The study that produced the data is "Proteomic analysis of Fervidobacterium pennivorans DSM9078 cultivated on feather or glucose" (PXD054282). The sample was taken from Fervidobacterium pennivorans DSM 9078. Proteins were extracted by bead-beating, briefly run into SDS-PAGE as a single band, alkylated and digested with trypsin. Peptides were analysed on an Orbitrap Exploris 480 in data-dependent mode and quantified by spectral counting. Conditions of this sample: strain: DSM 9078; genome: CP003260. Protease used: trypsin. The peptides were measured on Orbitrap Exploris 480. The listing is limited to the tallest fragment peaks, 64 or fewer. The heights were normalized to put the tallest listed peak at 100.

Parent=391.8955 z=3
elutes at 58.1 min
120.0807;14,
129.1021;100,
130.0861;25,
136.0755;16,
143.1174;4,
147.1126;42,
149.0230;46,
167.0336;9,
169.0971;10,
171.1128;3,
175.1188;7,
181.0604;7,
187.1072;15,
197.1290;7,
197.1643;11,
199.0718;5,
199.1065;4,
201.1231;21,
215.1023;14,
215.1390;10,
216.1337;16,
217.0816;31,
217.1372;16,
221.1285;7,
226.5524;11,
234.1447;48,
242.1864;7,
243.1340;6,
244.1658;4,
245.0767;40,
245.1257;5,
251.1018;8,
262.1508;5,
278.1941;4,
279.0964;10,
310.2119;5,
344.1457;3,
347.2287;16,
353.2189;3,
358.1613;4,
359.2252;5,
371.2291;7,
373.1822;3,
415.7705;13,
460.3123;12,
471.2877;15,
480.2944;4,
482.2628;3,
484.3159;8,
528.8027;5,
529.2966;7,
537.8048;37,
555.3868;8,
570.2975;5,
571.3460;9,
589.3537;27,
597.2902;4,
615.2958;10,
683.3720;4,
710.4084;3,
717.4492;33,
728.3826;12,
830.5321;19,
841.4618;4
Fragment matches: 147.1126 (y_1) | 234.1447 (y_2) | 347.2287 (y_3) | 460.3123 (y_4) | 589.3537 (y_5) | 717.4492 (y_6) | 359.2252 (y_6^2) | 830.5321 (y_7) | 415.7705 (y_7^2) | 480.2944 (y_8^2) | 537.8048 (y_9^2) | 215.1023 (b_2) | 344.1457 (b_3) | 129.1021 (y_1-H2O) | 130.0861 (y_1-NH3) | 216.1337 (y_2-H2O) | 571.3460 (y_5-H2O) | 471.2877 (y_8-H2O^2) | 528.8027 (y_9-H2O^2) | 529.2966 (y_9-NH3^2) | 187.1072 (a_2) | 201.1231 (int. LS) | 215.1390 (int. EL-CO) | 217.0816 (int. DE-CO) | 242.1864 (int. LK) | 243.1340 (int. EL) | 245.0767 (int. DE) | 353.2189 (int. ELK-H2O) | 358.1613 (int. DEL) | 371.2291 (int. ELK) | 484.3159 (int. LKEL)
Interpretation: VDELKELLSK - 0.99
PTMs: none; Error: -0.5 ppm; Bond coverage: 9 of 9; From protein: Reverse gyrase (rgy, H9UDK4); Position in protein: 349-358; Organism: Fervidobacterium pennivorans; Order taken from the database: none